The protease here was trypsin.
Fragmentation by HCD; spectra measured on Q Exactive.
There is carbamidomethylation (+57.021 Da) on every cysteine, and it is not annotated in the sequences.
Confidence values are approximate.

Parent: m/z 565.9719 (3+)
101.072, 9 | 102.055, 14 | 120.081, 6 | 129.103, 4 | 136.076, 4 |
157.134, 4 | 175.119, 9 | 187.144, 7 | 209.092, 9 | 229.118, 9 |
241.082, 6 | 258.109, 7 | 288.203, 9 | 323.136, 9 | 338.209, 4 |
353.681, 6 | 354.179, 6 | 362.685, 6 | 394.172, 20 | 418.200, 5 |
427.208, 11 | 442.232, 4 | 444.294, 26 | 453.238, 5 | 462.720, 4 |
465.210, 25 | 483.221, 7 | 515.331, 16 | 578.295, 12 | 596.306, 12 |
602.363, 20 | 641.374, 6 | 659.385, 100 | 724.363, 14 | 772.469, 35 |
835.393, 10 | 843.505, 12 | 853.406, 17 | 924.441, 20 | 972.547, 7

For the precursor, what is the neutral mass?
The expression (m/z − 1.00728) × 3 evaluates to 1694.894 Da.

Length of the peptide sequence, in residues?
A total of 18 residues.

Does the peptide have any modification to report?
None.

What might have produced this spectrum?
EPGGAALQEALGSAGVLR (high, 99%)

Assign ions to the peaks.
immonium Q at 101.07; a1 at 102.06; y1 at 175.12; b2-H2O at 209.09; int(QE) at 258.11; y2 at 288.20; b4-H2O at 323.14; int(PGGAA) at 354.18; b5-H2O at 394.17; int(ALQE) at 442.23; y4 at 444.29; b6-H2O at 465.21; b6 at 483.22; y5 at 515.33; b7-H2O at 578.30; b7 at 596.31; y6 at 602.36; y7-H2O at 641.37; y7 at 659.39; b8 at 724.36; y8 at 772.47; b9-H2O at 835.39; y9 at 843.51; b9 at 853.41; b10 at 924.44; y10 at 972.55

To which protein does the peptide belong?
DNA polymerase gamma 2, accessory subunit (POLG2, A0A8V1AE98, Gallus gallus), residues 144 to 161.

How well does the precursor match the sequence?
-0.8 ppm, based on a calculated m/z of 565.9723.

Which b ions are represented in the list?
b6, b7, b8, b9 and b10.

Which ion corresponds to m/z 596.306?
Peak m/z 596.306 -> b7: the first 7 residues (EPGGAAL), charge 1+.